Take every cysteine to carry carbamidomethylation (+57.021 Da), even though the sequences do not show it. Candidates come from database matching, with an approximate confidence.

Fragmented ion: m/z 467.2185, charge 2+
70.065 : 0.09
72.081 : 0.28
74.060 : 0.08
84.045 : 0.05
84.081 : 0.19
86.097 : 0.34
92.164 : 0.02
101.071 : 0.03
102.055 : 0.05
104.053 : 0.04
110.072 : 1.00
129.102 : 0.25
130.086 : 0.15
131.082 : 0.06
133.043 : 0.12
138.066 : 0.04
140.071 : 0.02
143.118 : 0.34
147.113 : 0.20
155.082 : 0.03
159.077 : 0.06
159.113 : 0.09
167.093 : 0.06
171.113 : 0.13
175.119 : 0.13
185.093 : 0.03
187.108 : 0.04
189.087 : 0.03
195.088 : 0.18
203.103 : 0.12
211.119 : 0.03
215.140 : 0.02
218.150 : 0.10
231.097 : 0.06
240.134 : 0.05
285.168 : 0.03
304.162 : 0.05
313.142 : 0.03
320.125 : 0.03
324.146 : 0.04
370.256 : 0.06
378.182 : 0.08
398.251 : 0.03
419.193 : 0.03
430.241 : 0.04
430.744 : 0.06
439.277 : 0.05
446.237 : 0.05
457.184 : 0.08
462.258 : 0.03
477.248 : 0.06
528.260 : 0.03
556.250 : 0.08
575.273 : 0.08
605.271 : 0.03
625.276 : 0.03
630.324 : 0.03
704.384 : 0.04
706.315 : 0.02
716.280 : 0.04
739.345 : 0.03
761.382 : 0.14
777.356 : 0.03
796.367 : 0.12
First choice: HGFDVCAK 99%
Theoretical neutral mass: 932.4174 Da
Mass error: +5.4 ppm
Matched intensity: 53%
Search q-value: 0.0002
Protein: Solute carrier family 12 member 5 (Slc12a5, Q91V14)
Position in protein: 320-327
Species: Mus musculus
Marked peaks: {"72.08": "immonium V", "84.08": "immonium K-NH3", "110.07": "immonium H", "129.10": "y1-H2O", "130.09": "y1-NH3", "133.04": "immonium C(cam)", "147.11": "y1", "167.09": "a2", "195.09": "b2", "218.15": "y2", "320.13": "int(GFD)", "324.15": "b3-H2O", "378.18": "y3", "419.19": "int(GFDV)", "457.18": "b4", "477.25": "y4", "528.26": "a5", "556.25": "b5", "716.28": "b6", "739.35": "y6", "796.37": "y7"}

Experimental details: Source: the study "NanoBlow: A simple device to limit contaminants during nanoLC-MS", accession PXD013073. The specimen is from Mus musculus. Recorded for this sample: material: brain tryptic digest; dose: 500 ng peptide injected. Protease: trypsin. Tandem mass spectra were obtained on Q Exactive by means of HCD fragmentation.